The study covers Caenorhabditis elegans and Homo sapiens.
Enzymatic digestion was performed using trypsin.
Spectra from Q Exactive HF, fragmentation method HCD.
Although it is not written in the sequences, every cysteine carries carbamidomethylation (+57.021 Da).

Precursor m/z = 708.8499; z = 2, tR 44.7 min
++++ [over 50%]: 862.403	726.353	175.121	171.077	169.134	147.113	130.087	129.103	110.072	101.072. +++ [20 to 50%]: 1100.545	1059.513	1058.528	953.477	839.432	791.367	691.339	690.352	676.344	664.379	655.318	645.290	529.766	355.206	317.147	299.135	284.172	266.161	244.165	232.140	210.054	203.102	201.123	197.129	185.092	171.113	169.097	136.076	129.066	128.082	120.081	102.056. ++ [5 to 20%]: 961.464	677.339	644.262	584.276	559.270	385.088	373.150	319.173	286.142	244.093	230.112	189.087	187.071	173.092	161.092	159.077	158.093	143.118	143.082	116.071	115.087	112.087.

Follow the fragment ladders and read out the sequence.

From precursor m/z 708.8499 and charge 2+, the neutral mass comes to 1415.685 Da.

y series (read from the C-terminus; start 19.018, water plus a proton):
y1 147.113: +128.095 = K
y2 284.172: +137.059 = H
y3 355.206: +71.034 = A
y5 584.276: +229.070 = a gap, perhaps D + N
y6 655.318: +71.042 = A
y7 726.353: +71.035 = A
y8 839.432: +113.079 = L/I
y9 953.477: +114.045 = N
y10 1100.545: +147.068 = F
Taking the last y ion from MH+ leaves 316.15 = a gap, perhaps C(+57.02) + R

Start at 1.007 (a proton) and follow the b series from the N-terminus:
b2 189.087: +188.080 = a gap, perhaps G + M, or S + T
b3 317.147: +128.060 = Q
b? 691.339: +374.192 = a gap of unknown composition

That gives [188.080]QFNLAA[229.070]AHK; these steps do not settle the rest. L is written for L/I.

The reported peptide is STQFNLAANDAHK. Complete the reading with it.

- ST: calculated 188.080, observed 188.080
- ND: calculated 229.070, observed 229.070
Peptide mass: 1415.679 Da (calculated).

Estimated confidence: 99%
Peak assignments: 101.072 -> imm Q, 110.072 -> imm H, 120.081 -> imm F, 129.103 -> y1-H2O, 130.087 -> y1-NH3, 147.113 -> y1, 161.092 -> a2, 171.077 -> b2-H2O, 189.087 -> b2, 266.161 -> y2-H2O, 284.172 -> y2, 299.135 -> b3-H2O, 317.147 -> b3, 355.206 -> y3, 584.276 -> y5, 655.318 -> y6, 691.339 -> b6, 726.353 -> y7, 839.432 -> y8, 953.477 -> y9, 1100.545 -> y10